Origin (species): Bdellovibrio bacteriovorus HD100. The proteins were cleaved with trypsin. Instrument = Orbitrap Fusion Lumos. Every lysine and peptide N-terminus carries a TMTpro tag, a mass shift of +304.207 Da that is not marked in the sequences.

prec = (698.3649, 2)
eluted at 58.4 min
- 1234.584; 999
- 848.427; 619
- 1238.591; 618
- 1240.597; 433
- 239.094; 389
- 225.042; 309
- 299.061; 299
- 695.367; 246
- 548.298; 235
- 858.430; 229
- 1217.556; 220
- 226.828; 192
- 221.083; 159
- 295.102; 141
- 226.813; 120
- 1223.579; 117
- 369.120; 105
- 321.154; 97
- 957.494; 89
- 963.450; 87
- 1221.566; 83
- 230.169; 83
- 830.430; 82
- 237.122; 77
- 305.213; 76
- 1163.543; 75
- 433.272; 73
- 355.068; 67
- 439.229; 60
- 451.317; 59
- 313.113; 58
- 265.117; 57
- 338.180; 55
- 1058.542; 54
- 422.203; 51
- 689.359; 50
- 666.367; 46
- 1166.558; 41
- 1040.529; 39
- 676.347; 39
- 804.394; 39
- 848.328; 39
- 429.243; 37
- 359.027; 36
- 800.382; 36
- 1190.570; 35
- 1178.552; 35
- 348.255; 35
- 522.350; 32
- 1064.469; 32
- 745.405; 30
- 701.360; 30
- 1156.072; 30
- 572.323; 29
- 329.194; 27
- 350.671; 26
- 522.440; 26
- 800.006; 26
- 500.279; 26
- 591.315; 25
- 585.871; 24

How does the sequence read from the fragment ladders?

Taking the precursor at m/z 698.3649 with its charge of 2+, we get a neutral mass of 1394.715 Da.

y series read C-terminus first; origin at water plus a proton (19.018):
y2 338.180: +319.162 = a gap that could be R + Y
y3 439.229: +101.049 = T
y5 701.360: +262.131 = a gap that could be V + Y
y6 848.427: +147.067 = F
y7 963.450: +115.023 = D
Remaining mass between the last y ion and MH+: 432.27 = Q with the terminal +304.21

b series, read from the N-terminus, beginning at a proton (1.007):
b1 433.272: +432.265 = Q with the terminal +304.21
b2 548.298: +115.026 = D
b3 695.367: +147.069 = F
b4 858.430: +163.063 = Y
b5 957.494: +99.064 = V
b6 1058.542: +101.048 = T
Delta (MH+ - H2O - last b): 319.17 = a gap that could be R + Y

From these steps alone: QDFYVT[319.162 Da].

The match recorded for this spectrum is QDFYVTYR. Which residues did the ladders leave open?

YR accounts for the 319.162 gap (calc. 319.164).
Its calculated mass is 1394.716 Da, and the precursor gives 1394.715.

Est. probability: 0.99
What each peak is: 848.43 -> y6, 695.37 -> b3, 548.30 -> b2, 858.43 -> b4, 321.15 -> y2-NH3, 957.49 -> b5, 963.45 -> y7, 830.43 -> a4, 305.21 -> tag ion, 433.27 -> b1, 439.23 -> y3, 338.18 -> y2, 1058.54 -> b6, 422.20 -> y3-NH3, 689.36 -> p-H2O++, 1040.53 -> b6-H2O, 701.36 -> y5